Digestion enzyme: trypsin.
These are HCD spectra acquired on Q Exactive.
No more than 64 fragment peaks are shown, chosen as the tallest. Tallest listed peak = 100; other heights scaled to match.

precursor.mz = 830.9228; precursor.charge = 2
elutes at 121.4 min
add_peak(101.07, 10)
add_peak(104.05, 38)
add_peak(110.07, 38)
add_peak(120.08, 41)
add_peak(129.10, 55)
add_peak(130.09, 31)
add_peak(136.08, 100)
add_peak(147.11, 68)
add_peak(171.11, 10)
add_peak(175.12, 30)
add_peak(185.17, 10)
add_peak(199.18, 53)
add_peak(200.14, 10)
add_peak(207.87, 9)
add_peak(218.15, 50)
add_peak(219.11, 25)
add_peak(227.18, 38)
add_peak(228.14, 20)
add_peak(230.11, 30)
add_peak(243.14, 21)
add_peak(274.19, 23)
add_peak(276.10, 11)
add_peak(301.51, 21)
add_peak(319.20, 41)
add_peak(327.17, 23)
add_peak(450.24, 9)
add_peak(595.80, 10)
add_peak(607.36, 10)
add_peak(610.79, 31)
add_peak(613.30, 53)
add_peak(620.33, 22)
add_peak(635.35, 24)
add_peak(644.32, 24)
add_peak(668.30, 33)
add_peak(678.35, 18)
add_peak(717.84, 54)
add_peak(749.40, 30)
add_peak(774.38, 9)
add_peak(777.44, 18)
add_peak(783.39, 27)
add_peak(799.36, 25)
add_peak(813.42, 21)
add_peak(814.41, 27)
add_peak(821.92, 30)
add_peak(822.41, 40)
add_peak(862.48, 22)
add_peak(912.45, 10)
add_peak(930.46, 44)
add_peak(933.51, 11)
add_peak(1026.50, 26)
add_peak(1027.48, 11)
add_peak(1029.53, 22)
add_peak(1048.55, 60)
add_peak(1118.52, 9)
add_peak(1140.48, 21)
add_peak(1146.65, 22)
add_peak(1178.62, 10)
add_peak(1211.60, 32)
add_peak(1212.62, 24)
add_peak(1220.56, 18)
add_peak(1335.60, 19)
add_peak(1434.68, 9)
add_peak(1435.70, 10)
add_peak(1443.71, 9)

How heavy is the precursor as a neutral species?
The calculation (m/z − 1.00728) × 2 returns 1659.831 Da.

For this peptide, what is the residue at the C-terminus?
K = lysine.

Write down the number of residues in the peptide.
14 residues in total.

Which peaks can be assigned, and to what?
y1 +K: 147.11
y2 +A: 218.15
y3 +T: 319.20
y4 +M: 450.24
y5 +Y: 613.30
y7 +AD: 799.36
y8 +I: 912.45
y9 +N: 1026.50
y10 +H(cam): 1220.56
y10++: 610.79
y11 +D: 1335.60
y11++: 668.30
y12 +V: 1434.68
y12++: 717.84
y13++ +I: 774.38
b2 +LI: 227.18
b5 +VDH(cam): 635.35
b6 +N: 749.40
b7 +I: 862.48
b8 +A: 933.51
b9 +D: 1048.55
b10 +Y: 1211.60
b12 +MT: 1443.71
y1-H2O: 129.10
y1-NH3: 130.09
y2-H2O: 200.14
a2: 199.18
a5: 607.36
precursor-H2O++: 821.92
precursor-NH3++: 822.41
internal NI: 228.14
imm M: 104.05
imm H: 110.07
imm Y: 136.08
y12 iso1: 1435.70

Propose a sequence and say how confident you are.
LIVDH(cam)NIADYMTAK [90%]

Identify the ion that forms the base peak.
m/z 136.08, ion imm Y, the immonium ion of tyrosine.